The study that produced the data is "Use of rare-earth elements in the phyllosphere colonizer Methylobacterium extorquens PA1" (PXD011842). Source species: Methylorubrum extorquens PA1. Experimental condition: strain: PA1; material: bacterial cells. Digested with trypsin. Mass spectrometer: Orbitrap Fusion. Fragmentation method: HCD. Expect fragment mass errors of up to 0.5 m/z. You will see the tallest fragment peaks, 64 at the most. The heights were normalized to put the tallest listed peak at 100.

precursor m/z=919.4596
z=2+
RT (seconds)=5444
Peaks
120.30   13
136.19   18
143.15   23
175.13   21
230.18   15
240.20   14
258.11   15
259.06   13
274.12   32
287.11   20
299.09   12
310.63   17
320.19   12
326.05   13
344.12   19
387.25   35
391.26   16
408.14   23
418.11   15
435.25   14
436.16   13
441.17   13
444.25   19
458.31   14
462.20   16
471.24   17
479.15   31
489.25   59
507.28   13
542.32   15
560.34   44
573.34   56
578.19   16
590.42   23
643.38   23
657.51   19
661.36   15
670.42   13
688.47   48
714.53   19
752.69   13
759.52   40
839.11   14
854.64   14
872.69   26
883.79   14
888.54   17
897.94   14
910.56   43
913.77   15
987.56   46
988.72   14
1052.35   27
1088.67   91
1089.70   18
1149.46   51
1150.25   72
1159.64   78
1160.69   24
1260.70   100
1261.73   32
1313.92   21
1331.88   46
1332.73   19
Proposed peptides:
- AAGSGYATATDLADWLVR (0.99)
Calculated monoisotopic mass: 1836.9006 Da | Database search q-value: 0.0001 | Taxon: Methylorubrum extorquens | Precursor neutral mass: 1836.905 Da
Labelled peaks: imm. Y (136.19); b2 (143.15); y1 (175.13); y2 (274.12); b4 (287.11); b5-H2O (326.05); b5 (344.12); y3 (387.25); b6-H2O (489.25); b6 (507.28); b7-H2O (560.34); y4 (573.34); b7 (578.19); b8-H2O (661.36); y5-H2O (670.42); y5 (688.47); y6 (759.52); y7 (872.69); p-H2O^2 (910.56); y8 (987.56); y8 13C (988.72); y9 (1088.67); y9 13C (1089.70); y10 (1159.64); y10 13C (1160.69); y11 (1260.70); y11 13C (1261.73); y12 (1331.88); y12 13C (1332.73)